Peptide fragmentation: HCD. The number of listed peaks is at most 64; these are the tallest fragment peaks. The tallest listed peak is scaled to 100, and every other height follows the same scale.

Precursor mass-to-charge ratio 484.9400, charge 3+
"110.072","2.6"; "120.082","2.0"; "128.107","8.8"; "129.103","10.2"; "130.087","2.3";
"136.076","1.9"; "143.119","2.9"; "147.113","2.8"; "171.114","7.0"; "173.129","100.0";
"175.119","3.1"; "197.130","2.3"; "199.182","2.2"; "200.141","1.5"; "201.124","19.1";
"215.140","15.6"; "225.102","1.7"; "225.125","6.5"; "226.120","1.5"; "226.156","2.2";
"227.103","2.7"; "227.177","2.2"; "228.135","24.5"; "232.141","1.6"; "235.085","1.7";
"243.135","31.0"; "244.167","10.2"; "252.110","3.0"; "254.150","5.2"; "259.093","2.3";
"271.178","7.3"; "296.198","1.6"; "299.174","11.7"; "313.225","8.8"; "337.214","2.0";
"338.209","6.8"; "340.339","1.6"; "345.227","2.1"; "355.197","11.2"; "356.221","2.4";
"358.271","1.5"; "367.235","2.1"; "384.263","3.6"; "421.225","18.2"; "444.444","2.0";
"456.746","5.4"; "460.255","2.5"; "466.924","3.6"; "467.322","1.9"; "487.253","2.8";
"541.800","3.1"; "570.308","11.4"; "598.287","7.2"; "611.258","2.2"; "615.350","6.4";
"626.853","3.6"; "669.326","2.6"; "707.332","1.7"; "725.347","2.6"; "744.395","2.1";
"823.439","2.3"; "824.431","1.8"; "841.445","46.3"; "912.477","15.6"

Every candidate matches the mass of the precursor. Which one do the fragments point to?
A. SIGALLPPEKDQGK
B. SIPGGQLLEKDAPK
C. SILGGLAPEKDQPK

The answer is C.

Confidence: 0.99
Labelled peaks: y1 at 147.113 | y2 at 244.167 | y4 at 487.253 | y5 at 615.350 | y6 at 744.395 | y7 at 841.445 | y7^2+ at 421.225 | y8 at 912.477 | y8^2+ at 456.746 | y10^2+ at 541.800 | y11^2+ at 570.308 | y12^2+ at 626.853 | b2 at 201.124 | y1-H2O at 129.103 | y1-NH3 at 130.087 | y2-H2O at 226.156 | y3-NH3 at 355.197 | y5-H2O^2+ at 299.174 | y7-H2O at 823.439 | b3-H2O at 296.198 | a2 at 173.129 | LG-CO internal at 143.119 | LG internal at 171.114 | IL-CO internal at 199.182 | QP internal at 226.120 | PE internal at 227.103 | IL internal at 227.177 | LGG internal at 228.135 | PEKDQ internal at 598.287